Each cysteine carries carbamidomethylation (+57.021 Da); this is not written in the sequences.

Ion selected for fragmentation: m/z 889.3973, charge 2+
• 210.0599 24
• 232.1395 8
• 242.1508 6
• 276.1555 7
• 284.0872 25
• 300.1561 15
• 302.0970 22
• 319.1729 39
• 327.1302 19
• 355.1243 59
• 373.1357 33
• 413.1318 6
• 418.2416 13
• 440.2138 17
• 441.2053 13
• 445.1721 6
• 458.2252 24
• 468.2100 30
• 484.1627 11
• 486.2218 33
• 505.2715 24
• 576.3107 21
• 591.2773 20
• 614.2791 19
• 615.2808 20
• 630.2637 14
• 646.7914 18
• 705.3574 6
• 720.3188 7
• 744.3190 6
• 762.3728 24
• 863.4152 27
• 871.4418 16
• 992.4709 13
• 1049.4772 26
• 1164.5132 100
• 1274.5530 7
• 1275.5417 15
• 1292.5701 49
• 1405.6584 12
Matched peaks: y12 = 1164.5132; b4-H2O = 355.1243; y13 = 1292.5701; y3 = 319.1729; b4 = 373.1357; b5 = 486.2218; b5-H2O = 468.2100; y9 = 863.4152; y11 = 1049.4772; b3-H2O = 284.0872; a5 = 458.2252; y5 = 505.2715; y8 = 762.3728; b3 = 302.0970; y6 = 576.3107; b6 = 614.2791; y13 2+ = 646.7914; y13-NH3 = 1275.5417; int. DAL = 300.1561; y4 = 418.2416; y10 = 992.4709; y14 = 1405.6584; y2 = 232.1395; y13-H2O = 1274.5530; y7 = 705.3574; int. LQ = 242.1508
Peptide candidates: {"EGDALQN(+0.98)GETGEASVSGR": "99%"}
Theoretical neutral mass: 1776.7762 Da | Bond coverage: 14 of 17 | Neutral mass: 1776.780 Da | Order not shown by the fragments: E1-D3, G17-R18

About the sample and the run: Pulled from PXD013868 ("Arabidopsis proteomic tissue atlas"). The sample material stems from Arabidopsis thaliana. Sample conditions: strain: Columbia-0; genotype: wild type. The digesting enzyme was trypsin. Acquired on Q Exactive HF with HCD.